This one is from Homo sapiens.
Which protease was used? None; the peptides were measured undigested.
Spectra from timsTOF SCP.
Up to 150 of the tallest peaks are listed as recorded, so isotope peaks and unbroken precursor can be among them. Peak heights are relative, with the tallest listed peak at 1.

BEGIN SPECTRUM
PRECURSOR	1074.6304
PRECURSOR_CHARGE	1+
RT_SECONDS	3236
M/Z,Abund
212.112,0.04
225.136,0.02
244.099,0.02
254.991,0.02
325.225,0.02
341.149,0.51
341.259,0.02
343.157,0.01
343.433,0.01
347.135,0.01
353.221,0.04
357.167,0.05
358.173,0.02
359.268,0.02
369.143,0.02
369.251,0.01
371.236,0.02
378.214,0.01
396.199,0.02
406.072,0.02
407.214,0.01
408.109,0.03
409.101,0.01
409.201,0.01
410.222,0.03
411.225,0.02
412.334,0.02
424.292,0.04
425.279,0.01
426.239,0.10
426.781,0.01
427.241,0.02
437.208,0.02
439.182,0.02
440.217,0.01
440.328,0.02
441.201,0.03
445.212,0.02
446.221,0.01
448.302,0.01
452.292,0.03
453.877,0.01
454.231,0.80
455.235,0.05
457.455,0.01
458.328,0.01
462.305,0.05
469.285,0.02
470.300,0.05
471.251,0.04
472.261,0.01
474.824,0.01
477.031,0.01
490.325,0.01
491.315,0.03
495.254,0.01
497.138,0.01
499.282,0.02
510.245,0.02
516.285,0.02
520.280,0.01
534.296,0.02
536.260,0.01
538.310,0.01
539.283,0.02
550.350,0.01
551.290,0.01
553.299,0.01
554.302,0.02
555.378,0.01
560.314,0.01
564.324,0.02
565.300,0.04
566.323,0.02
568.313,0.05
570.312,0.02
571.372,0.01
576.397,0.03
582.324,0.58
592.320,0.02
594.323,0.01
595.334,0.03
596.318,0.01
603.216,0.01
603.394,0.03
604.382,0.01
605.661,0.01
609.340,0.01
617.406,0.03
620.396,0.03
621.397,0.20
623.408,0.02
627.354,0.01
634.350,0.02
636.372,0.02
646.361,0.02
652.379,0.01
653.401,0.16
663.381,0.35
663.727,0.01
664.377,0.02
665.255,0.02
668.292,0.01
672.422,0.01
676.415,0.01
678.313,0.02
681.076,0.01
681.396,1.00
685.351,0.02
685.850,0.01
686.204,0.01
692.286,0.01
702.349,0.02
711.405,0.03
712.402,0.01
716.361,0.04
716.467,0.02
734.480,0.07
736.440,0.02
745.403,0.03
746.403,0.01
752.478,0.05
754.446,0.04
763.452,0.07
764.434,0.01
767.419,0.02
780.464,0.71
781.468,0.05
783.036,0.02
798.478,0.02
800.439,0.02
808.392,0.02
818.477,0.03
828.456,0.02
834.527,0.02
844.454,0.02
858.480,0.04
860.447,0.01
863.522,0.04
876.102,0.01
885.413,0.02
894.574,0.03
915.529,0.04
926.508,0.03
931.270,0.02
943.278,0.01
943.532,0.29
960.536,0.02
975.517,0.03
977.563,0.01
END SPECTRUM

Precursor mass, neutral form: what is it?
Using (m/z − 1.00728) × 1, the mass is 1073.623 Da.

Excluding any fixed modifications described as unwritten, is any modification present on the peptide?
Negative.

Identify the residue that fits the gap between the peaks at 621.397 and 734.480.
Gap 113.083: leucine or isoleucine (L/I), residue mass 113.084.

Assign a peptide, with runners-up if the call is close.
#1 PNEIKVVYL (near certain, 99%)

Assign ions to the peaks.
b6 at 681.396; b4 at 454.231; b7 at 780.464; b5 at 582.324; b3 at 341.149; b6-H2O at 663.381; b8 at 943.532; y5 at 621.397; a6 at 653.401; a4 at 426.239; y6 at 734.480; b7 M+1 at 781.468; b4 M+1 at 455.235; int(EIKV) at 470.300; a7 at 752.478; b5-NH3 at 565.300; y7 at 863.522; a8 at 915.529; b8-NH3 at 926.508; b6-H2O M+1 at 664.377; int(IKVV) at 440.328; a4 M+1 at 427.241; int(IKV) at 341.259; b5-H2O at 564.324; b4-NH3 at 437.208; y8-NH3 at 960.536; y8 at 977.563; y5-NH3 at 604.382

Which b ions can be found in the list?
b3, b4, b5, b6, b7 and b8.